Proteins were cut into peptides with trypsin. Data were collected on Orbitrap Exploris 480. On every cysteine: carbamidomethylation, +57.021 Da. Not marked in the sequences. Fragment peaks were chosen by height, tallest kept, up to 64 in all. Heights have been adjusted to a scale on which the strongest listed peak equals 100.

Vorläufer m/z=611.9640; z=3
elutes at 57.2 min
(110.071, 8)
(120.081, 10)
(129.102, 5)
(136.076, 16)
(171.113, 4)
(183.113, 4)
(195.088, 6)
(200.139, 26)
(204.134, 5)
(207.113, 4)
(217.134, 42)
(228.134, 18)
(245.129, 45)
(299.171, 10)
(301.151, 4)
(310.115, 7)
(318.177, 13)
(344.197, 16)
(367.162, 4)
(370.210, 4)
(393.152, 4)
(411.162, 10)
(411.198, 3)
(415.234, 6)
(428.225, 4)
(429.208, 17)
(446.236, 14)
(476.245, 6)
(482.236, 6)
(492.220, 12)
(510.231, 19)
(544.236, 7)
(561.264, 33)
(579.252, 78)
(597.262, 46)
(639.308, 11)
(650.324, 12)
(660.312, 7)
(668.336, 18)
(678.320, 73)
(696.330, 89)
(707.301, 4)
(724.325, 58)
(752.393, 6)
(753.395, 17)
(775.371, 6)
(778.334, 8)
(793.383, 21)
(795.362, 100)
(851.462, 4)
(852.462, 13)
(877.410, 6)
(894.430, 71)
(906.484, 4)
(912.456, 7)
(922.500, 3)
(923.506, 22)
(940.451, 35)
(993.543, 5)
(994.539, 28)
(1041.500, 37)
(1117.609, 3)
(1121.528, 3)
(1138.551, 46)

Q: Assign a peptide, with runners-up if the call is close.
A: HGDTVSVPFVAYDQNGK 99%

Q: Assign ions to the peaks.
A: 795.362 -> y7+ | 696.330 -> b7+ | 579.252 -> b6-H2O+ | 678.320 -> b7-H2O+ | 894.430 -> y8+ | 724.325 -> y6+ | 597.262 -> b6+ | 1138.551 -> y10+ | 245.129 -> internal PF | 217.134 -> internal PF-CO | 1041.500 -> y9+ | 940.451 -> b9+ | 561.264 -> y5+ | 793.383 -> b8+ | 510.231 -> b5+ | 668.336 -> a7+ | 429.208 -> y4-NH3+ | 344.197 -> internal VPF | 136.076 -> imm Y | 446.236 -> y4+ | 318.177 -> y3+ | 492.220 -> b5-H2O+ | 411.162 -> b4+ | 120.081 -> imm F | 110.071 -> imm H | 778.334 -> y7-NH3+ | 310.115 -> b3+ | 912.456 -> a9+ | 544.236 -> y5-NH3+ | 195.088 -> b2+ | 775.371 -> b8-H2O+ | 482.236 -> a5+ | 877.410 -> y8-NH3+ | 415.234 -> internal PFVA | 129.102 -> y1-H2O+ | 204.134 -> y2+ | 428.225 -> y4-H2O+ | 707.301 -> y6-NH3+ | 301.151 -> y3-NH3+ | 171.113 -> internal VA | 393.152 -> b4-H2O+ | 1121.528 -> y10-NH3+

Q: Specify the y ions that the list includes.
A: y2, y3, y4, y5, y6, y7, y8, y9 and y10.

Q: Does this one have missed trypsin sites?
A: It has none.

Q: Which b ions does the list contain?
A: b2, b3, b4, b5, b6, b7, b8 and b9.

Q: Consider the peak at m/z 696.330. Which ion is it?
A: m/z 696.330 = b7+; the first 7 residues (HGDTVSV), charge 1+.